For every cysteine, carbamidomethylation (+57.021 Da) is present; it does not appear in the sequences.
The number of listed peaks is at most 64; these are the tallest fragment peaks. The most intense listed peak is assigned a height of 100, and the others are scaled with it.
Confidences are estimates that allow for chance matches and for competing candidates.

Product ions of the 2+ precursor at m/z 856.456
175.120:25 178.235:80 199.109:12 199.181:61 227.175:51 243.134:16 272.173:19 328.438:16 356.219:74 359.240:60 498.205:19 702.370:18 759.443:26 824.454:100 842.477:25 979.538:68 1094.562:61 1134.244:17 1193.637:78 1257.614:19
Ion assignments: 175.12 -> y1; 199.18 -> a2; 227.18 -> b2; 356.22 -> b3; 359.24 -> y3; 759.44 -> y7; 824.45 -> precursor-CH4SO^2; 842.48 -> y8-CH4SO; 979.54 -> y9-CH4SO; 1094.56 -> y10-CH4SO; 1193.64 -> y11-CH4SO; 1257.61 -> y11
Best candidate: LLEVVDHM(+15.99)LATDIAR (high)
Mods: oxidation on M8; Molecular formula: C74H126N20O24S; Calculated mass: 1710.8975 Da; Neutral mass: 1710.897 Da; Order not shown by the fragments: V5-M8, L9-D12, I13-A14

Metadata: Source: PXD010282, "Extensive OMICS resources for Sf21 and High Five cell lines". The study's record names Spodoptera frugiperda and Trichoplusia ni. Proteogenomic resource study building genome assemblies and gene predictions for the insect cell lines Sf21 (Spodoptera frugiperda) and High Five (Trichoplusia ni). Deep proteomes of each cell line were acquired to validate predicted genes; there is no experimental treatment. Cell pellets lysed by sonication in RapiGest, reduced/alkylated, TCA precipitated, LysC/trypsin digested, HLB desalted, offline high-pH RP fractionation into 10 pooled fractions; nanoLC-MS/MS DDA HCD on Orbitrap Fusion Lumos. Experimental condition: strain: High Five; material: cells; extract: tryptic peptides, high pH reversed-phase prefractionated; method: MaxQuant Andromeda peak list, HCD FTMS. The proteins had been digested by trypsin. The software merged each recognised isotope cluster into one peak at charge 1.